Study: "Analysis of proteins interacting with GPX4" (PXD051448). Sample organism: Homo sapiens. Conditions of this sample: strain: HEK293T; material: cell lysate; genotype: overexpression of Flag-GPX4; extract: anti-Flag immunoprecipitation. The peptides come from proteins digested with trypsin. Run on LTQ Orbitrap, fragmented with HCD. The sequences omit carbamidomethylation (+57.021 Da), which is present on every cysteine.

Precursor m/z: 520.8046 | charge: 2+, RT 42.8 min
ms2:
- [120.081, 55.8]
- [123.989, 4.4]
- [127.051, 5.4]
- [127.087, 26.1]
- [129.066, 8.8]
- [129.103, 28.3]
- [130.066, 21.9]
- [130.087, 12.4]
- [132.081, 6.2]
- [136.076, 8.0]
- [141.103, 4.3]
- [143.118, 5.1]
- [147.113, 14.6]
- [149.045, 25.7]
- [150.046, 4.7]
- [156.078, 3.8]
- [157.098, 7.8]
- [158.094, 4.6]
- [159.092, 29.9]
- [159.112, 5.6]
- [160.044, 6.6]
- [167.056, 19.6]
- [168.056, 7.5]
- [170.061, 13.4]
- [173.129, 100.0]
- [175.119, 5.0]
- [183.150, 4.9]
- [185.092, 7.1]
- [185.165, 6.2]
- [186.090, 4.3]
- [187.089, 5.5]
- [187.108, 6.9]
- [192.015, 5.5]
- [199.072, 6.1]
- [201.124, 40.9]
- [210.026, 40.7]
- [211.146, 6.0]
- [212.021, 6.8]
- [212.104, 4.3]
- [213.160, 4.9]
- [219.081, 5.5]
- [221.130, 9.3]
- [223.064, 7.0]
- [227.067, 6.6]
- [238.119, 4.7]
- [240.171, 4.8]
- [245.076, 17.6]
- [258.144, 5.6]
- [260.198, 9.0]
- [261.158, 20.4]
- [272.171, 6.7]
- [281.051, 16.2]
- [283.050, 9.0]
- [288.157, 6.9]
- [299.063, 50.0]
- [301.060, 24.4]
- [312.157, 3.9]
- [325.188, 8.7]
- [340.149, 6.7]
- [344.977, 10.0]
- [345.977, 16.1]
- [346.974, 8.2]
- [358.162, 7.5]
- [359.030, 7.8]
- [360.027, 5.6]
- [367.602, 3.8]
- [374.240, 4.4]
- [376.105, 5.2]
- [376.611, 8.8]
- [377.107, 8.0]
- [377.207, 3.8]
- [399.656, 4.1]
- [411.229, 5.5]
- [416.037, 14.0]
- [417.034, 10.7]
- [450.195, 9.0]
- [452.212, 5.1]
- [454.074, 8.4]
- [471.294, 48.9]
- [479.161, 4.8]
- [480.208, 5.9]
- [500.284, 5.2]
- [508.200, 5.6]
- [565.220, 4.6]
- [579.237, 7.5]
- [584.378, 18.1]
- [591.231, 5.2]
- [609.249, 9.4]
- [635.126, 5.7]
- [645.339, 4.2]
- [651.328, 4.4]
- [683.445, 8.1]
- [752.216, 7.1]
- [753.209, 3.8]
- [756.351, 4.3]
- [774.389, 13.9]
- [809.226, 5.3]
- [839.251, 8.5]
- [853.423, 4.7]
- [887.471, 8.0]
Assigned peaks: 471.29 y4+ | 129.10 y1-H2O+ | 261.16 y2+ | 584.38 y5+ | 245.08 b2+ | 147.11 y1+ | 130.09 y1-NH3+ | 683.45 y6+ | 358.16 b3+ | 340.15 b3-H2O+ | 227.07 b2-H2O+ | 374.24 y3+
Peptide call: EDIVIPLNK
Assignment confidence: 0.90
Chemical formula: C47H81N11O15
Error: +3.2 ppm
Bonds covered: 7 of 8
Species: Homo sapiens
Precursor neutral mass: 1039.595 Da
Residues the ladder does not order: E1-D2